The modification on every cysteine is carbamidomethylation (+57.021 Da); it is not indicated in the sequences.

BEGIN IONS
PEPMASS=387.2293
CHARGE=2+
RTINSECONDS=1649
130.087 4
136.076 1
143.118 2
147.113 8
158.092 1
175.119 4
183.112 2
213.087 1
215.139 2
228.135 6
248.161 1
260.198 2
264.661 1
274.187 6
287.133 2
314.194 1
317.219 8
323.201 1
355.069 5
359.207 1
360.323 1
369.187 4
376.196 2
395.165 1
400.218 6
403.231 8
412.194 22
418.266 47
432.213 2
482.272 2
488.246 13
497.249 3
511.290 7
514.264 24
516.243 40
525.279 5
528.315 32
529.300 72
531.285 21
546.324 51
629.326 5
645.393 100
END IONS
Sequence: GAVQTGLK [almost certain, 99%]
Chemical formula: C33H60N10O11 | Calculated mass: 772.4443 Da | Mass error: -0.3 ppm | Source protein: Perilipin-4 (PLIN4, Q96Q06) | Taxon: Homo sapiens | Neutral mass: 772.444 Da
What each peak is:
y1 +K	147.113
y2 +L	260.198
y3 +G	317.219
y4 +T	418.266
y5 +Q	546.324
y6 +V	645.393
y6^2	323.201
b3 +GAV	228.135
b6 +QTG	514.264
y1-NH3	130.087
y5-H2O	528.315
y5-NH3	529.300
y5-H2O^2	264.661
y6-H2O^2	314.194
int. QTG	287.133
int. AVQT	400.218

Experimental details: Origin (species): Homo sapiens. Experimental condition: clinical group: ovarian cancer metastasis; extract: ECM enrichment, urea solubilization, trypsin digest. The proteins underwent trypsin digestion. Mass spectrometer: Q Exactive.